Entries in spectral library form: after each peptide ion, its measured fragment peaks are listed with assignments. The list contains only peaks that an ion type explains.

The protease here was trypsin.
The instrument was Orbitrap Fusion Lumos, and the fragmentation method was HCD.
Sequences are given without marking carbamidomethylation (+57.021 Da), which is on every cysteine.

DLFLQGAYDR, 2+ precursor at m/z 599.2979
120.080	73	imm(F)
136.075	12	imm(Y)
175.118	35	y1
201.123	81	a2
229.118	51	b2
242.149	13	int(LQ)
346.160	13	y6-18^2+
376.186	49	b3
489.269	14	b4
581.267	83	y5
692.297	32	y6-17
709.325	100	y6
822.409	81	y7
969.477	41	y8
Confidence in the match: 0.99

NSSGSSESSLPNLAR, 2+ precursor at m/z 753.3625
174.087	12	a2
175.118	10	y1
202.082	30	b2
246.156	12	y2
271.102	8	b3-18
328.125	10	b4-18
346.134	6	b4
433.165	6	b5
570.335	100	y5
683.418	25	y6
770.452	30	y7
857.482	58	y8
986.523	36	y9
1073.554	44	y10
1160.586	23	y11
1217.609	44	y12
1304.640	27	y13
Confidence in the match: 0.99